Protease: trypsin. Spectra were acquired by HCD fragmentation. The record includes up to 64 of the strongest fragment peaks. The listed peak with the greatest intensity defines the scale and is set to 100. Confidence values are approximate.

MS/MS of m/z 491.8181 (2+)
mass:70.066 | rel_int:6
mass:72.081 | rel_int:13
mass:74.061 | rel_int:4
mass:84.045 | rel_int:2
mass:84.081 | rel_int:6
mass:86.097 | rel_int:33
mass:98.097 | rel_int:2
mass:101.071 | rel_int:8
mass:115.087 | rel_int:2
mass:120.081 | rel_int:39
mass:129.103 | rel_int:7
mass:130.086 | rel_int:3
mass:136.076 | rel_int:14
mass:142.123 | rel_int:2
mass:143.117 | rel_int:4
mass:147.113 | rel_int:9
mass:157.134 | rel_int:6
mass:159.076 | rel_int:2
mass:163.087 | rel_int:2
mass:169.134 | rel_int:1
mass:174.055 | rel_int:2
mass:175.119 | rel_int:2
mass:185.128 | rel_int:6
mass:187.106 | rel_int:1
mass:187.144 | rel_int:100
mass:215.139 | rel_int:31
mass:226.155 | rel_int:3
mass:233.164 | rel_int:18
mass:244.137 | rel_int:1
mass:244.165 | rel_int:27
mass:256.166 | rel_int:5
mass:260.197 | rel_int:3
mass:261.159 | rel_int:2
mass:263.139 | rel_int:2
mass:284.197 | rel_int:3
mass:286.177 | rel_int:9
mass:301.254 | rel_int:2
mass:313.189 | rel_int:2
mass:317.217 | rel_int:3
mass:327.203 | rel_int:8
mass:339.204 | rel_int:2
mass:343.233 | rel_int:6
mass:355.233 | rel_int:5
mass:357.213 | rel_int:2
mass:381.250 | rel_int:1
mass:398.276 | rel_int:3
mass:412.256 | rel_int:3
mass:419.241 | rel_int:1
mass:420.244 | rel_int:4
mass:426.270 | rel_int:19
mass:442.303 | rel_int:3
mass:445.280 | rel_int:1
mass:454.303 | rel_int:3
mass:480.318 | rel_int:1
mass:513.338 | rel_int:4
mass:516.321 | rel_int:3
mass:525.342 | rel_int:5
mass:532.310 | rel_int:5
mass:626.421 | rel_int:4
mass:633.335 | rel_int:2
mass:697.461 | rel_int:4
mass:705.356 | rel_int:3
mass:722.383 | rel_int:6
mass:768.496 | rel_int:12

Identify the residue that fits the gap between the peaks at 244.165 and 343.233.
That is a gap of 99.068, so it matches valine (V) (residue mass 99.068).

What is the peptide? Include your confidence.
TLAALAVVPK, probability 0.99

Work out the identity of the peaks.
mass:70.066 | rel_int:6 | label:imm. P
mass:72.081 | rel_int:13 | label:imm. V
mass:74.061 | rel_int:4 | label:a1
mass:84.045 | rel_int:2 | label:none
mass:84.081 | rel_int:6 | label:imm. K-NH3
mass:86.097 | rel_int:33 | label:imm. L/I
mass:98.097 | rel_int:2 | label:none
mass:101.071 | rel_int:8 | label:none
mass:115.087 | rel_int:2 | label:none
mass:120.081 | rel_int:39 | label:none
mass:129.103 | rel_int:7 | label:y1-H2O
mass:130.086 | rel_int:3 | label:y1-NH3
mass:136.076 | rel_int:14 | label:none
mass:142.123 | rel_int:2 | label:none
mass:143.117 | rel_int:4 | label:none
mass:147.113 | rel_int:9 | label:y1
mass:157.134 | rel_int:6 | label:internal LA-CO
mass:159.076 | rel_int:2 | label:none
mass:163.087 | rel_int:2 | label:none
mass:169.134 | rel_int:1 | label:none
mass:174.055 | rel_int:2 | label:none
mass:175.119 | rel_int:2 | label:none
mass:185.128 | rel_int:6 | label:internal LA
mass:187.106 | rel_int:1 | label:none
mass:187.144 | rel_int:100 | label:a2
mass:215.139 | rel_int:31 | label:b2
mass:226.155 | rel_int:3 | label:y2-H2O
mass:233.164 | rel_int:18 | label:none
mass:244.137 | rel_int:1 | label:none
mass:244.165 | rel_int:27 | label:y2
mass:256.166 | rel_int:5 | label:internal LAA
mass:260.197 | rel_int:3 | label:none
mass:261.159 | rel_int:2 | label:none
mass:263.139 | rel_int:2 | label:none
mass:284.197 | rel_int:3 | label:none
mass:286.177 | rel_int:9 | label:b3
mass:301.254 | rel_int:2 | label:none
mass:313.189 | rel_int:2 | label:none
mass:317.217 | rel_int:3 | label:none
mass:327.203 | rel_int:8 | label:internal AALA
mass:339.204 | rel_int:2 | label:b4-H2O
mass:343.233 | rel_int:6 | label:y3
mass:355.233 | rel_int:5 | label:internal ALAV
mass:357.213 | rel_int:2 | label:b4
mass:381.250 | rel_int:1 | label:none
mass:398.276 | rel_int:3 | label:none
mass:412.256 | rel_int:3 | label:none
mass:419.241 | rel_int:1 | label:none
mass:420.244 | rel_int:4 | label:none
mass:426.270 | rel_int:19 | label:none
mass:442.303 | rel_int:3 | label:y4
mass:445.280 | rel_int:1 | label:none
mass:454.303 | rel_int:3 | label:none
mass:480.318 | rel_int:1 | label:none
mass:513.338 | rel_int:4 | label:y5
mass:516.321 | rel_int:3 | label:none
mass:525.342 | rel_int:5 | label:none
mass:532.310 | rel_int:5 | label:none
mass:626.421 | rel_int:4 | label:y6
mass:633.335 | rel_int:2 | label:none
mass:697.461 | rel_int:4 | label:y7
mass:705.356 | rel_int:3 | label:none
mass:722.383 | rel_int:6 | label:none
mass:768.496 | rel_int:12 | label:y8
Likely interfering peptide: LVAQVGIGTVASGVAK, 3+, precursor 490.63. Ions: b3 284.197, y3 317.217, b4 412.256, y6 532.310